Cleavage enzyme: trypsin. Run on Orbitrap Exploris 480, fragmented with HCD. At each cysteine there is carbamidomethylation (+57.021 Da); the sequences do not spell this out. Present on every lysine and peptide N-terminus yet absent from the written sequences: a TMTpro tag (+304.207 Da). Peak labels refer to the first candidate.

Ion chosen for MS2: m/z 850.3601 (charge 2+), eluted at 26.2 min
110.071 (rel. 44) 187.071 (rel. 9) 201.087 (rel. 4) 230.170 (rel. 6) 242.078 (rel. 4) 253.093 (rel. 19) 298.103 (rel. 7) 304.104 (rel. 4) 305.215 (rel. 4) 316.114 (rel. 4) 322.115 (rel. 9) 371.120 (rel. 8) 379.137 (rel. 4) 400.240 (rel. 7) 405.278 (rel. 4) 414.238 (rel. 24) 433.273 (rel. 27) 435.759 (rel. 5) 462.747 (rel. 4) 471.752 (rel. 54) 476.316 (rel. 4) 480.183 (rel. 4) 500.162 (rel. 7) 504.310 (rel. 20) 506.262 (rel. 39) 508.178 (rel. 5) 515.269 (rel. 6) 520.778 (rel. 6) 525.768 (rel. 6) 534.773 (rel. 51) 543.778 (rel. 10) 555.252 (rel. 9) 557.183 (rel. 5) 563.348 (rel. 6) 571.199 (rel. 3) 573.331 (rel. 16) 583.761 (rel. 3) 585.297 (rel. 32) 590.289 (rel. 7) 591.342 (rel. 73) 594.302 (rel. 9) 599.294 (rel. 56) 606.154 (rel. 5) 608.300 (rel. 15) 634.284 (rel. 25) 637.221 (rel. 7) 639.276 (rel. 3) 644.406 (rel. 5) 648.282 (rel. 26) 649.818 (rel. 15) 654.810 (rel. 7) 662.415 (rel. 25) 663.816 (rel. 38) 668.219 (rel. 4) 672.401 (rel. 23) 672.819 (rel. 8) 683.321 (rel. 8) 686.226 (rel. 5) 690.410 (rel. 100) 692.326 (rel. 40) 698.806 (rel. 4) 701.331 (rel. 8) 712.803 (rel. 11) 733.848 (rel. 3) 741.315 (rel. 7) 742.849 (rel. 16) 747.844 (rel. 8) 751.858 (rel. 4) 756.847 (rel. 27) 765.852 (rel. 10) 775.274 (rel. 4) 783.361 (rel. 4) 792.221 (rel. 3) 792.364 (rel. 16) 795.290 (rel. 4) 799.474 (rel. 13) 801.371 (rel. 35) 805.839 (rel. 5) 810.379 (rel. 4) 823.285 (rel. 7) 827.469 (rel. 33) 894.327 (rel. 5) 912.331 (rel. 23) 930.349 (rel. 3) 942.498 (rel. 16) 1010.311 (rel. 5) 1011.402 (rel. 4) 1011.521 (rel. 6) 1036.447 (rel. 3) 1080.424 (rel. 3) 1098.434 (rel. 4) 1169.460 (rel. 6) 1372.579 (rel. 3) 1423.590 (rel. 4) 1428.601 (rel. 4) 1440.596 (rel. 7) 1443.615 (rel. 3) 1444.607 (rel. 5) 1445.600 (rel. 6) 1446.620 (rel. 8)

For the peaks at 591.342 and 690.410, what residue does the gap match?
gap=99.068; residue=valine (V); residue mass=99.068

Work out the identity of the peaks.
y9+ (1010.311), b1+ +Q (433.273), b2+ +A (504.310), b3+ +S (591.342), b4+ +V (690.410), b5+ +H (827.469), b6+ +D (942.498), b6++ (471.752), b7++ +S[Phospho] (555.252), b8++ +G (583.761), b9++ +E (648.282), b10++ +E (712.803), b11++ +G (741.315), b12++ +E (805.839), y2-H2O+ (201.087), y8-H3PO4+ (775.274), y9-H3PO4+ (912.331), y10-H3PO4+ (1011.402), y11-H3PO4+ (1098.434), y12-H3PO4+ (1169.460), b3-H2O+ (573.331), b4-H2O+ (672.401), b6-H2O++ (462.747), b7-H3PO4+ (1011.521), b7-H3PO4++ (506.262), b8-H3PO4++ (534.773), b9-H3PO4++ (599.294), b9-H2O++ (639.276), b10-H3PO4++ (663.816), b11-H3PO4++ (692.326), b12-H3PO4++ (756.847), a1+ (405.278), a2+ (476.316), a3+ (563.348), a4+ (662.415), a5+ (799.474), precursor-H3PO4++ (801.371), GE internal (187.071), HD internal (253.093), GEE-H2O internal (298.103), GEE internal (316.114), imm. H (110.071), intact tag (305.215)

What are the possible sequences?
QASVHDS[Phospho]GEEGEA
Confidence: 99%
Not ruled out: none

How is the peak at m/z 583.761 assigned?
Peak m/z 583.761 -> b8++: the first 8 residues (QASVHDSG), charge 2+.

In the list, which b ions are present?
b1, b2, b3, b4, b5, b6, b7, b8, b9, b10, b11 and b12.

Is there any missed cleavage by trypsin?
No missed cleavages.

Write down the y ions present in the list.
y9.